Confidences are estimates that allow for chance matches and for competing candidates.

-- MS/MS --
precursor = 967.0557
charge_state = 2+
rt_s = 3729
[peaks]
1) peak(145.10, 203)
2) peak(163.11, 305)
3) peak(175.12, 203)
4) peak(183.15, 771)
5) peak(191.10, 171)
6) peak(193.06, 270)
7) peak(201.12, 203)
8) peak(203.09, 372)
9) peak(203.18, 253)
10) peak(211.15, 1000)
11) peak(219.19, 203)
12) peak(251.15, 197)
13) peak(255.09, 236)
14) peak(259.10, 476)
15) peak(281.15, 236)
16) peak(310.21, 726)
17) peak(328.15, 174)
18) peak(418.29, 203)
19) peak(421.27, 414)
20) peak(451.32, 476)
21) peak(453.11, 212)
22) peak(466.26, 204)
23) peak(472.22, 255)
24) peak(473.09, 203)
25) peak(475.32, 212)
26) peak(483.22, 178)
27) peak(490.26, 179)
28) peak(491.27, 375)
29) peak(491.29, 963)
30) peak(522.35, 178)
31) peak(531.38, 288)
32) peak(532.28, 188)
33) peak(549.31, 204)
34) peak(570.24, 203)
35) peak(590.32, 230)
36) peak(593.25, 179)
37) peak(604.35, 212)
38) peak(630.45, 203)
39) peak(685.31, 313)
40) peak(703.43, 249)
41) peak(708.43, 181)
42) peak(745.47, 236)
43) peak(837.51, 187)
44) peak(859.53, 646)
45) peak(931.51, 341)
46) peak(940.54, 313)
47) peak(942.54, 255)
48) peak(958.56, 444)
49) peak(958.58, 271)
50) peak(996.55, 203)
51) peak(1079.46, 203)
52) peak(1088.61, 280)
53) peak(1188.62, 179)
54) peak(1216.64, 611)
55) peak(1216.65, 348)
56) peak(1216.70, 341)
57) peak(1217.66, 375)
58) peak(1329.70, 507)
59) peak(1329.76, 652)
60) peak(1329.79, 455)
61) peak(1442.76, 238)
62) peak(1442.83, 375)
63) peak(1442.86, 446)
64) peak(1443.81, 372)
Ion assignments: 281.15 [y2] | 418.29 [b1] | 491.29 [y4] | 531.38 [b2] | 630.45 [b3] | 745.47 [b4] | 859.53 [b5] | 958.56 [p-NH3++] | 958.58 [b6] | 1216.65 [b8] | 1329.76 [b9] | 1442.83 [b10]
Rank 1: (+304.21)-LLVDNVEELLPIVY
Probability: 99%
Modifications: an iTRAQ 8-plex tag on the N-terminus
Calculated mass: 1932.1126 Da
Intensity explained: 23%
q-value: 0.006
Precursor neutral mass: 1932.097 Da
Stretches of unproven order: P11-I12, V13-Y14

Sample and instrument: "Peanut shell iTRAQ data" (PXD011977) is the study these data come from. The sample was prepared from Arachis hypogaea. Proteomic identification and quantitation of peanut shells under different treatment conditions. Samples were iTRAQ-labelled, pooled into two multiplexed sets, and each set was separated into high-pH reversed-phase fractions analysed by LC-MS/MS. The sample: run type: fraction series; material: shell; extract: high-pH reversed-phase peptide fraction; itraq channels: mixed treatment conditions. The proteins underwent trypsin digestion. These spectra were measured on TripleTOF 5600.